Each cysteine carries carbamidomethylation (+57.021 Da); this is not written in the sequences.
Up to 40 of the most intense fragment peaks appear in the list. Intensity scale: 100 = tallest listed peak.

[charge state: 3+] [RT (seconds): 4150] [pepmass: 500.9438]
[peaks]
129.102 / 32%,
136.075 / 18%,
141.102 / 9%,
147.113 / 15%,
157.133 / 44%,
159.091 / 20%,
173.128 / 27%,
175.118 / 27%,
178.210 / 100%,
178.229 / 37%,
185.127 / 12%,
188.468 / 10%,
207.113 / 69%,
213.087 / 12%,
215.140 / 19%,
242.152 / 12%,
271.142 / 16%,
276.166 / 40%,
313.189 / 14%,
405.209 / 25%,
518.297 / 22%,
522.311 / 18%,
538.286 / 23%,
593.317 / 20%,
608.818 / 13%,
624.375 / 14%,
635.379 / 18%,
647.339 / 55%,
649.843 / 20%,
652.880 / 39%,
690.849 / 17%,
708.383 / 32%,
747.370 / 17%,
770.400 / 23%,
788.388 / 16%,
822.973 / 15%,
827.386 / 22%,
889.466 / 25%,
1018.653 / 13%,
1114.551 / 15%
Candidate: ALQLWK[GG]EIETR
Reliability: 0.99
Could also be: n/a
Chemical formula: C67H109N19O20
Monoisotopic mass: 1499.8096 Da
Precursor error: -0.0 ppm
Cleavages seen: 9 of 10
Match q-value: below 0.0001
Protein match: Molybdopterin synthase sulfur carrier subunit (MOCS2, O96033)
Position in protein: 34-44
Organism: Homo sapiens
What each peak is:
* 175.118 = y1
* 276.166 = y2
* 405.209 = y3
* 518.297 = y4
* 647.339 = y5
* 889.466 = y6
* 538.286 = y7 2+
* 185.127 = b2
* 313.189 = b3
* 649.843 = y9-H2O 2+
* 157.133 = a2
* 159.091 = imm(W)

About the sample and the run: Species sampled: Homo sapiens. Conditions of this sample: strain: HEK293T; material: cells; genotype: mysterin wild type overexpression; extract: K-ε-GG ubiquitin remnant peptide enrichment. Proteins were subjected to digestion with trypsin. Fragmentation was carried out by HCD, with Orbitrap Fusion Lumos as the instrument.